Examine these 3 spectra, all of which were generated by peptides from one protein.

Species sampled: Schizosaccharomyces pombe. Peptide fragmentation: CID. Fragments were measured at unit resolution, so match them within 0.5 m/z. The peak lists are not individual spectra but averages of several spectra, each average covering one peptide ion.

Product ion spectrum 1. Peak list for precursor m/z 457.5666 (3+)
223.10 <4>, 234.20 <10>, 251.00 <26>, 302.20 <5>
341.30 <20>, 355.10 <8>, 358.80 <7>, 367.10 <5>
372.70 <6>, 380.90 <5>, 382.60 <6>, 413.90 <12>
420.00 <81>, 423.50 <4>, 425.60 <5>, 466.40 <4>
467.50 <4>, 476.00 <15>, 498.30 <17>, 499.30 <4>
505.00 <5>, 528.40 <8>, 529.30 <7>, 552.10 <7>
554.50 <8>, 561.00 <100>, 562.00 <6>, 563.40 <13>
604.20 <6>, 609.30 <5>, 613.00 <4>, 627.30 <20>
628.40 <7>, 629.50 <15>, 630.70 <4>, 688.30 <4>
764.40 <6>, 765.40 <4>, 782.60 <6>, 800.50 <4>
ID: LHGIWHETSYK
Match confidence: 99%
Other candidates: n/a
Peak assignments: 561.00 y9++, 420.00 y10+++, 251.00 b2, 627.30 y5, 498.30 y4, 476.00 y7++, 629.50 y10++, 628.40 y5 13C, 372.70 b6++, 764.40 y6, 499.30 y4 13C, 613.00 b10++, 223.10 a2

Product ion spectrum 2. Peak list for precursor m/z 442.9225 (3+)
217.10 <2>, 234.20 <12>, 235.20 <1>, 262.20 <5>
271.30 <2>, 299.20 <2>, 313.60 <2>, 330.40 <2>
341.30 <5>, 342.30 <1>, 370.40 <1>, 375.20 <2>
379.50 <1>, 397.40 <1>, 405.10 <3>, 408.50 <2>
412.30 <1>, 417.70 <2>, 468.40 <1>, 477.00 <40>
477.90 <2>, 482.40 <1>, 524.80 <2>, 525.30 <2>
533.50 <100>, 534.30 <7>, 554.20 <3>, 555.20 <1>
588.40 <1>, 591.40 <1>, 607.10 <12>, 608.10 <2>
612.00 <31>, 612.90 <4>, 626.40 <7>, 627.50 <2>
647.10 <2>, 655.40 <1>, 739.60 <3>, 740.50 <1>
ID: NFINVITQLHK
Match confidence: 99%
Other candidates: n/a
Peak assignments: 533.50 y9++, 477.00 y8++, 234.20 a2, 607.10 y10++, 626.40 y5, 262.20 b2, 739.60 y6, 405.10 y10+++, 313.60 y5++, 627.50 y5 13C, 740.50 y6 13C

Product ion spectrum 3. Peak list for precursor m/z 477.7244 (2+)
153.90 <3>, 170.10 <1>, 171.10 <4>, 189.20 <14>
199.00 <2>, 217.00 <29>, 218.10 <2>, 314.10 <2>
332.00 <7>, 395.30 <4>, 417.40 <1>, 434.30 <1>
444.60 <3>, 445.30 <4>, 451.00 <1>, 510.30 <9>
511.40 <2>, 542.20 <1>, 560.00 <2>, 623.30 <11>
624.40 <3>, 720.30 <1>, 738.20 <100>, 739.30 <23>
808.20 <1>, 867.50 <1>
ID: SEDLDTFK
Match confidence: 99%
Other candidates: n/a
Peak assignments: 738.20 y6, 217.00 b2, 739.30 y6 13C, 189.20 a2, 623.30 y5, 510.30 y4, 332.00 b3, 395.30 y3, 445.30 b4, 624.40 y5 13C, 560.00 b5, 199.00 b2-H2O, 511.40 y4 13C, 542.20 b5-H2O

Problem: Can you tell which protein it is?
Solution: Phosphoribosylformylglycinamidine synthase (ade3, O14228).

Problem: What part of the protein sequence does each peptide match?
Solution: SEDLDTFK (562-569), NFINVITQLHK (884-894), LHGIWHETSYK (1002-1012).

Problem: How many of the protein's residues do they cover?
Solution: 2% of the sequence (30 out of 1323 residues).